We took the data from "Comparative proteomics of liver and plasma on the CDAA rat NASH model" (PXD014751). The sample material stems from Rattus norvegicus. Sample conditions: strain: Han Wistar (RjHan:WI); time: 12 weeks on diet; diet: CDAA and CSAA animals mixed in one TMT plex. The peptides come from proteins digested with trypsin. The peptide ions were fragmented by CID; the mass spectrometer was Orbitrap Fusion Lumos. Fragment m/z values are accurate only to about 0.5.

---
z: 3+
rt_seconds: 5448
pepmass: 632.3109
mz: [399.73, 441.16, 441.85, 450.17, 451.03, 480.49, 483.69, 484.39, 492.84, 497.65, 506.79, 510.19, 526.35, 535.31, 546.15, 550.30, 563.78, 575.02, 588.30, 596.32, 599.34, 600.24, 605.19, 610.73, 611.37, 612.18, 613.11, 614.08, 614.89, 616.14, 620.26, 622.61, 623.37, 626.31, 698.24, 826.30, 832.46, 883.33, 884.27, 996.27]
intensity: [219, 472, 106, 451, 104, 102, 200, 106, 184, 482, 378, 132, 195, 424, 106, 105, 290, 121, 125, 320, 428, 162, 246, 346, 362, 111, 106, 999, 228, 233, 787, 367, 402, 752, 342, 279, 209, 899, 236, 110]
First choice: [TMT6plex]-IHGGGM[Oxidation]TLGGASTYDGR 99%
PTMs: a TMT 6/10/11-plex tag on the N-terminus and oxidation on M6; Formula: C76[13C]4H128N23[15N]O27S; Backbone bonds with an ion: 10 of 16; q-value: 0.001; From protein: Liver carboxylesterase 1F (Ces1f, Q64573); Location: 139-155; Organism: Rattus norvegicus; Measured neutral mass: 1893.911 Da
Peak annotations: 399.73 b6++, 450.17 b7++, 506.79 b8++, 510.19 y4, 526.35 b9-H2O++, 535.31 b9++, 563.78 b10++, 599.34 b11++, 611.37 y5, 612.18 y5 13C, 622.61 y12++, 626.31 prec-H2O+++, 698.24 y6, 826.30 y8, 832.46 b15++, 883.33 y9, 884.27 y9 13C, 996.27 y10